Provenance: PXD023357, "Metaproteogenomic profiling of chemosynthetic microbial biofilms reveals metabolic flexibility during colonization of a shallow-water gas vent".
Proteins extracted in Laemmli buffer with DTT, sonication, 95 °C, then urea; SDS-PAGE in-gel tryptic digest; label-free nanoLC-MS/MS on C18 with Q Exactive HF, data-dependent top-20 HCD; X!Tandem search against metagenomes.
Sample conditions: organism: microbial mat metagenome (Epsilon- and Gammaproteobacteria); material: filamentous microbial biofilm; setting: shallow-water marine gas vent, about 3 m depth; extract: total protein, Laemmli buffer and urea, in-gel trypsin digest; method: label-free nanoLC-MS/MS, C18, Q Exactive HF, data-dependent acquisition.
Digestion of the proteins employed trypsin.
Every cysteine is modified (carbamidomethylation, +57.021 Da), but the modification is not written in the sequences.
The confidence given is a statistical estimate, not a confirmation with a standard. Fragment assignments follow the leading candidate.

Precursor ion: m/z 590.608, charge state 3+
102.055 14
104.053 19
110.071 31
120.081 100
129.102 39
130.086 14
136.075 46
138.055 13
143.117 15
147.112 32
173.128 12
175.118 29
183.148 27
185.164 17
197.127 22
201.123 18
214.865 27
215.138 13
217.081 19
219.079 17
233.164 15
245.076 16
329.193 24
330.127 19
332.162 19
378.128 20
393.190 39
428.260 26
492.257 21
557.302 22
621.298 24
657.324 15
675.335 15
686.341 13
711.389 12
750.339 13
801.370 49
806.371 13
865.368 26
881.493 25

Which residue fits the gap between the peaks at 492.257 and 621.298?
Here the gap is 129.041, a match for glutamate (E) with its residue mass of 129.043.

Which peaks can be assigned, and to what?
y_1 (175.12), y_3 (393.19), y_4 (492.26), y_5 (621.30), y_6 (750.34), y_7 (865.37), b_2 (219.08), b_3 (332.16), b_6 (675.34), b_7 (806.37), y_3-CH4SO (329.19), y_4-CH4SO (428.26), y_5-CH4SO (557.30), y_6-CH4SO (686.34), y_7-CH4SO (801.37), b_6-H2O (657.32), imm. E (102.06), imm. M (104.05)

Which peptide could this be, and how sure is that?
AM[+15.9949]LLTEMVDEEVAM[+15.9949]R, 99%

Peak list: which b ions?
b2, b3, b6 and b7.

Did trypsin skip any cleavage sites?
Missed cleavages: none.

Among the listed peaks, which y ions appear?
y1, y3, y4, y5, y6 and y7.